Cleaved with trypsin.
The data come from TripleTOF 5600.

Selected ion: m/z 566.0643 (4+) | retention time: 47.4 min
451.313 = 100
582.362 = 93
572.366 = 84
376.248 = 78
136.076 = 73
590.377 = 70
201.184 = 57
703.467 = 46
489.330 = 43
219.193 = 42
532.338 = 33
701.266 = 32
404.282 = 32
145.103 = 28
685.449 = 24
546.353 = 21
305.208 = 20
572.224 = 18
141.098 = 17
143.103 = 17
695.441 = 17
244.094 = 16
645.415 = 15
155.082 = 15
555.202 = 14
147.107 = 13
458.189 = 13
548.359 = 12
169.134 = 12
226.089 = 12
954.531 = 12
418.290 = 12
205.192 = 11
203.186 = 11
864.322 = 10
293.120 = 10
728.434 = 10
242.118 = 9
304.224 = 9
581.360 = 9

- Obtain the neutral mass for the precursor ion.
  Taking the proton mass 1.00728 off the m/z and then multiplying by 4 gives 2260.228 Da.

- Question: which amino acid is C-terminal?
  Lysine, i.e. K.

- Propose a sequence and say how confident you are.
  [iTRAQ8plex]-ALTLPGSSENEYIMK[iTRAQ8plex] [99%]

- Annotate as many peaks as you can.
  451.313 (y1), 582.362 (y2), 695.441 (y3), 376.248 (b1), 489.330 (b2), 590.377 (b3), 703.467 (b4), 572.366 (b3-H2O), 685.449 (b4-H2O), 155.082 (int(PG)), 244.094 (int(EN)), 458.189 (int(PGSSE)), 136.076 (immonium Y)